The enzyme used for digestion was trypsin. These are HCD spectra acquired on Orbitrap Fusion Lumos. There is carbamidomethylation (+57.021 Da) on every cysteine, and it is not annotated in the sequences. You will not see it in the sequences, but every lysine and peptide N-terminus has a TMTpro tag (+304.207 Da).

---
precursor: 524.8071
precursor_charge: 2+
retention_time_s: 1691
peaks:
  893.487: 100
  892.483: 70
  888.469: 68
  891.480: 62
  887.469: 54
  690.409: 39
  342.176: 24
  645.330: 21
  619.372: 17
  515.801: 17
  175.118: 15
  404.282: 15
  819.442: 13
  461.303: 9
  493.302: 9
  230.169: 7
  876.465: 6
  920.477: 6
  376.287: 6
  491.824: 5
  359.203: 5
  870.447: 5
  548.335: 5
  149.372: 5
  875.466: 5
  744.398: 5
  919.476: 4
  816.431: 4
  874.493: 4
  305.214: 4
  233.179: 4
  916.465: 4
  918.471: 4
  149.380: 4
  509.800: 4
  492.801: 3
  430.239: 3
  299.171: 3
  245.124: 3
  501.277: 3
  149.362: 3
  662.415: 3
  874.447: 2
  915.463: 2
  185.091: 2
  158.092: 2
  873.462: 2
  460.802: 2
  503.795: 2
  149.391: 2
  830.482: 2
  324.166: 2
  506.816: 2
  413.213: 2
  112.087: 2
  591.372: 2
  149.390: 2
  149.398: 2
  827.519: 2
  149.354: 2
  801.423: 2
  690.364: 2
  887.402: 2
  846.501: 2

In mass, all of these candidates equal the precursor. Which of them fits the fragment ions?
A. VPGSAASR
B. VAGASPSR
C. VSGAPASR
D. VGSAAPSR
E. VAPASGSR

Answer: D

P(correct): 99%
Fragment matches:
- 112.09: R-NH3 immonium
- 158.09: y1-NH3
- 175.12: y1
- 245.12: y2-NH3
- 305.21: whole tag
- 342.18: y3-NH3
- 359.20: y3
- 376.29: a1
- 404.28: b1
- 413.21: y4-NH3
- 430.24: y4
- 461.30: b2
- 501.28: y5
- 515.80: precursor-H2O^2+
- 548.34: b3
- 591.37: a4
- 619.37: b4
- 645.33: y7
- 662.42: a5
- 690.41: b5
- 846.50: a7
- 874.49: b7